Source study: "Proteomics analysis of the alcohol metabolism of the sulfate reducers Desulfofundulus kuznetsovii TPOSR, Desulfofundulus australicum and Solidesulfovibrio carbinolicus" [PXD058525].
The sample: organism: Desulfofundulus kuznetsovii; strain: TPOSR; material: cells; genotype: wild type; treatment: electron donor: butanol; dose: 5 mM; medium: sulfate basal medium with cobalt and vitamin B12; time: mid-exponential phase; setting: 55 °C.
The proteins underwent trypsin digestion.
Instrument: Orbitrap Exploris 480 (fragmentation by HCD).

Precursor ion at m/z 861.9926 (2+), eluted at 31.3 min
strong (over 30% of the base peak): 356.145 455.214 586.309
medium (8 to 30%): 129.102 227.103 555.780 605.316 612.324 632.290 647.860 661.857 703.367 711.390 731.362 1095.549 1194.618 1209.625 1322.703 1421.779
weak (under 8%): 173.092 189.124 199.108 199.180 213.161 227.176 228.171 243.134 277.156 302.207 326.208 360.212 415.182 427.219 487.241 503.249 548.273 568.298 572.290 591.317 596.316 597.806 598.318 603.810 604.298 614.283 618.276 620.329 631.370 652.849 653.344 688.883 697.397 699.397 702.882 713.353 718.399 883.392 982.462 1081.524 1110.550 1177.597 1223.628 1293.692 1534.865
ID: VKPGQTVNNGDVLVIIG 90%
Modifications: none
Chemical formula: C76H131N21O24
Calculated monoisotopic mass: 1721.9676 Da
Precursor mass error: +1.8 ppm
Share of listed intensity explained: 24%
From protein: Glutaconyl-CoA decarboxylase (SAMN02745219_00415, A0A1M6BJZ0)
Location: 129-145
Observed mass: 1721.971 Da
Order not fixed by the main ion series: V1-K2, P3-D11, I16-G17
Fragment matches:
  189.124 y2
  228.171 b2
  302.207 y3
  555.780 b11++
  596.316 b12-H2O++
  605.316 b12++
  652.849 b13-H2O++
  653.344 b13-NH3++
  661.857 b13++
  702.882 b14-NH3++
  711.390 b14++
  1110.550 b11
  1209.625 b12
  1322.703 b13
  1421.779 b14
  1534.865 b15